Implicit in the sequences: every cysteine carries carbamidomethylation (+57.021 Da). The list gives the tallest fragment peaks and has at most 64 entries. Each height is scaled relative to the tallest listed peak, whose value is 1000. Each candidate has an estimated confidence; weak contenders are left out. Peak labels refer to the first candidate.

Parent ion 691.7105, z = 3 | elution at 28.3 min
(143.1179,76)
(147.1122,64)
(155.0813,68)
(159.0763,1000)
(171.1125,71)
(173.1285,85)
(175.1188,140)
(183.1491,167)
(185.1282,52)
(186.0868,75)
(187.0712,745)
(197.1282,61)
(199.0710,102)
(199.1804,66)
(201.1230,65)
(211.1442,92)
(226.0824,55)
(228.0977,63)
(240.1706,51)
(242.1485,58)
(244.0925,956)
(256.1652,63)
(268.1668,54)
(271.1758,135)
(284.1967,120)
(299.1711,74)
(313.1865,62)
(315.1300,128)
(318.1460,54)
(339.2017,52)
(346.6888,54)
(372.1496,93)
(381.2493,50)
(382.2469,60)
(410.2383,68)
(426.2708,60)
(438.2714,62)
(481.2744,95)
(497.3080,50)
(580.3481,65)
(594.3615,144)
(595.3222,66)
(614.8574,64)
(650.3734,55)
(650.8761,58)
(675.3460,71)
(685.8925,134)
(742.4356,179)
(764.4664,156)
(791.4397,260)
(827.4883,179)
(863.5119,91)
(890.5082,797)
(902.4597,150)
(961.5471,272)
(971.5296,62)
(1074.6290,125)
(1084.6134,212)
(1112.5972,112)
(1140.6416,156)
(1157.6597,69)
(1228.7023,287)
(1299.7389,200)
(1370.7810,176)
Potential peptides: unidentified
Precursor neutral mass: 2072.110 Da

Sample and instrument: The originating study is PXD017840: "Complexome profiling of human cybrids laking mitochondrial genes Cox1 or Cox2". Sample from Homo sapiens. Experimental condition: run type: fraction series; strain: 143B osteosarcoma-derived cybrid; genotype: lacking mitochondrial MT-CO1 (Cox1); extract: blue-native gel slice, in-gel tryptic digest; fraction: 32. Protease used: trypsin. MS instrument: Q Exactive | fragmentation: HCD.